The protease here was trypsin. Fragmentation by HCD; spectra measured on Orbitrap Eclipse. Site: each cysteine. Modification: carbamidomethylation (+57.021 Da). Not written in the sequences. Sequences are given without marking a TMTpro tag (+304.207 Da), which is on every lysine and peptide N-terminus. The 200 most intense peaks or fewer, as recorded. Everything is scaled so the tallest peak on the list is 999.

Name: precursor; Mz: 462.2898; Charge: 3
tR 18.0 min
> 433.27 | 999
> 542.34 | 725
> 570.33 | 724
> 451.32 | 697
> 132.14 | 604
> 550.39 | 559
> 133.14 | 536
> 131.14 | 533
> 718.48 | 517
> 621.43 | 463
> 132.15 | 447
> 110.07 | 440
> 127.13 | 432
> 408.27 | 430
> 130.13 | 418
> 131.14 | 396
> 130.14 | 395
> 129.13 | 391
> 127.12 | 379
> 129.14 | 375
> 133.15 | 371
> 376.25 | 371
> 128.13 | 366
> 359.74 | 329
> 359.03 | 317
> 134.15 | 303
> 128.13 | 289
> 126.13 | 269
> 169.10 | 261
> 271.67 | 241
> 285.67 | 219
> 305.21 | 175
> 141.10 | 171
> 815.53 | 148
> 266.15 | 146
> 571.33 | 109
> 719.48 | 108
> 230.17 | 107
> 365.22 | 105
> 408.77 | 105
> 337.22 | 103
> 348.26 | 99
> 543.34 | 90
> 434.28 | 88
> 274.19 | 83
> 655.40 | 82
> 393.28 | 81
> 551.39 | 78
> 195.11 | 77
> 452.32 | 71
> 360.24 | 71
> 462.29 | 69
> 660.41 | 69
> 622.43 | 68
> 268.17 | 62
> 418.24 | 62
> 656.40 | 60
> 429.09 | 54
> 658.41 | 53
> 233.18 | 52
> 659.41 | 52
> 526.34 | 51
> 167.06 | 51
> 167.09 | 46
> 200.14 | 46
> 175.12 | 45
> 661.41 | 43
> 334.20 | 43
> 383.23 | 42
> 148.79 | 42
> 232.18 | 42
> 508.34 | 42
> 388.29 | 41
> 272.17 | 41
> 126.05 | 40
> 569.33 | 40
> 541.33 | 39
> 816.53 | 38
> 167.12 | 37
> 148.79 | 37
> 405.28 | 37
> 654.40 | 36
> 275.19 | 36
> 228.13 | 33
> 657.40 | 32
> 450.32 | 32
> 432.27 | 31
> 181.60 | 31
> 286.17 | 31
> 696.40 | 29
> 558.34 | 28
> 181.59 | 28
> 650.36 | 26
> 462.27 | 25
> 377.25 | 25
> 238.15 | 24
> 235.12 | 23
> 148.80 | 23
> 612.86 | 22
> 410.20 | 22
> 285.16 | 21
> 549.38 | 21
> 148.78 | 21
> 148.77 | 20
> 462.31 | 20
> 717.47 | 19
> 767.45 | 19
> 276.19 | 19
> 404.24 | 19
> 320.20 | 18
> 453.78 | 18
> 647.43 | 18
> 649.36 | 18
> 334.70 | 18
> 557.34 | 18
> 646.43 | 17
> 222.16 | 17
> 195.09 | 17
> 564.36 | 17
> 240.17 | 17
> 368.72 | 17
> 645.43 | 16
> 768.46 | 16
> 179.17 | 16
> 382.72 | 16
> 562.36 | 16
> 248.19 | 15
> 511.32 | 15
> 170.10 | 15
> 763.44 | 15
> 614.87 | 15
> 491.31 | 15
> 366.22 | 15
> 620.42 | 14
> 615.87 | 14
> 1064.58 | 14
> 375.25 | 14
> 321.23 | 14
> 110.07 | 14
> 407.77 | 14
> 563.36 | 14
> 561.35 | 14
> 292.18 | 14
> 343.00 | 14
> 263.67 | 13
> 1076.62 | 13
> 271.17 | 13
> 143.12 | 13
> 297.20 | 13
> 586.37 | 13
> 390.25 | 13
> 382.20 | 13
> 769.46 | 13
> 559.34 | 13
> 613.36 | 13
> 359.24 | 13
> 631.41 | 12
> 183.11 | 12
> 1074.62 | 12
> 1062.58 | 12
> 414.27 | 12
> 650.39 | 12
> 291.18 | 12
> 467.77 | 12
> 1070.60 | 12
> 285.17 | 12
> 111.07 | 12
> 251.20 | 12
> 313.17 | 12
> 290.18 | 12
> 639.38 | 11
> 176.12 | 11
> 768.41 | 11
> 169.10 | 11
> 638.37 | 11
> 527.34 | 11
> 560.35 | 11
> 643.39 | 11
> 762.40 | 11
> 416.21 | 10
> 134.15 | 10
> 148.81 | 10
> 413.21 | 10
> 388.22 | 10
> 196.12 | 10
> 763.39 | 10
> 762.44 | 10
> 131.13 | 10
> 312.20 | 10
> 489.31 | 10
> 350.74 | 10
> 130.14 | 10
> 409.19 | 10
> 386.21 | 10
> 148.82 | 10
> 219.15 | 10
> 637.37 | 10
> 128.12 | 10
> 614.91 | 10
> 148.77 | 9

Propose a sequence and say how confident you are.
AGHPPAVK
Match confidence: confident, 99%
Other possibilities: n/a

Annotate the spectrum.
imm H (110.07); imm H M+1 (111.07); reporter ion (126.13); reporter ion (127.12); reporter ion (127.13); reporter ion (128.12); reporter ion (128.13); reporter ion (128.13); reporter ion (129.13); reporter ion (129.14); reporter ion (130.13); reporter ion (130.14); reporter ion (130.14); reporter ion (131.13); reporter ion (131.14); reporter ion (131.14); reporter ion (132.14); reporter ion (132.15); reporter ion (133.14); reporter ion (133.15); reporter ion (134.15); reporter ion (134.15); internal PA-CO (141.10); internal GH-CO (167.09); internal PP-CO (167.12); internal PA (169.10); internal PA M+1 (170.10); internal GH (195.09); internal PP (195.11); internal PP M+1 (196.12); internal HP (235.12); internal PPA (266.15); internal PAV (268.17); b3++ (285.67); b3++ M+1 (286.17); intact tag (305.21); b4++ (334.20); b4++ M+1 (334.70); a1 (348.26); y4++ (359.74); y4++ M+1 (360.24); internal PPAV (365.22); internal PPAV M+1 (366.22); b1 (376.25); b1 M+1 (377.25); b5++ (382.72); a2 (405.28); y5++ (408.27); y5++ M+1 (408.77); b6++ (418.24); b2 (433.27); b2 M+1 (434.28); y1 (451.32); y1 M+1 (452.32); precursor+++ (462.29); b7++ (467.77); a3 (542.34); a3 M+1 (543.34); y2 (550.39); y2 M+1 (551.39); b3 (570.33); b3 M+1 (571.33); y3 (621.43); y3 M+1 (622.43); y4 (718.48); y4 M+1 (719.48); y5 (815.53); y5 M+1 (816.53)

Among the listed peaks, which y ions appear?
y1, y2, y3, y4 and y5.